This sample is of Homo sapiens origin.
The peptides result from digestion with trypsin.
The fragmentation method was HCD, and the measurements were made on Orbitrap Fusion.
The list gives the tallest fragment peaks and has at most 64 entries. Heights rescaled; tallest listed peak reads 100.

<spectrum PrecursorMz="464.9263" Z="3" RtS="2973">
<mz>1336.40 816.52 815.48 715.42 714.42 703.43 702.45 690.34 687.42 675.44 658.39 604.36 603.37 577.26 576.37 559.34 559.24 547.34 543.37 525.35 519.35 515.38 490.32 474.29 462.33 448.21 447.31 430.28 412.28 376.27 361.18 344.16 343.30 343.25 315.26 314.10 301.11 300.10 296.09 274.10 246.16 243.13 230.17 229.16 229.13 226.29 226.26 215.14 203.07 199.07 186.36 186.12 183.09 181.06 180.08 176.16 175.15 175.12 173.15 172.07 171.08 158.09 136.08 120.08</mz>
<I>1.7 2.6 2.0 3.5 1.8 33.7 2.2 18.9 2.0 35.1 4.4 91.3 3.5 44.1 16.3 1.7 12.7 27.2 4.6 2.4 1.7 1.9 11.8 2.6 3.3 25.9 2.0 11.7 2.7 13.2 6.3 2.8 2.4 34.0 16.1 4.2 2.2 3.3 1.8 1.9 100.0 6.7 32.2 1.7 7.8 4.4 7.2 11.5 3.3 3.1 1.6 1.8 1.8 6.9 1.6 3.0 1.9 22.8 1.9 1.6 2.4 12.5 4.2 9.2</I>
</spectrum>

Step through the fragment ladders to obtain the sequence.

Precursor: m/z 464.9263; charge: 3+; neutral mass: 1391.757 Da.

y series (read from the C-terminus; start 19.018, water plus a proton):
y1 175.12: +156.10 = R
y2 246.16: +71.04 = A
y3 361.18: +115.02 = D
y4 448.21: +87.03 = S
y5 577.26: +129.05 = E
y6 690.34: +113.08 = L/I
From the last y ion to the whole peptide (MH+): 702.42 = a stretch of undetermined residues

The b-ion series, read from the N-terminus, with a start of 1.007 (one proton):
b1 343.25: +342.24 = L/I with the terminal +229.16
b2 490.32: +147.07 = F
b3 547.34: +57.02 = G
b4 604.36: +57.02 = G
b5 703.43: +99.07 = V
b6 816.52: +113.09 = L/I

The matching peptide is [+229.1629]-IFGGVLESDAR; 1391.761 Da is its calculated mass. Note that the steps do not separate L from I.

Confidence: 0.99
Identified fragments: immonium F at 120.08 | y1-NH3 at 158.09 | y1 at 175.12 | SD internal at 203.07 | LE-CO internal at 215.14 | y2-NH3 at 229.13 | intact tag at 230.17 | LE internal at 243.13 | y2 at 246.16 | SDA internal at 274.10 | a1 at 315.26 | b1 at 343.25 | y3-NH3 at 344.16 | y3 at 361.18 | y4 at 448.21 | a2 at 462.33 | b2 at 490.32 | a3 at 519.35 | b3 at 547.34 | y5-H2O at 559.24 | a4 at 576.37 | y5 at 577.26 | b4 at 604.36 | a5 at 675.44 | y6 at 690.34 | b5 at 703.43 | b6 at 816.52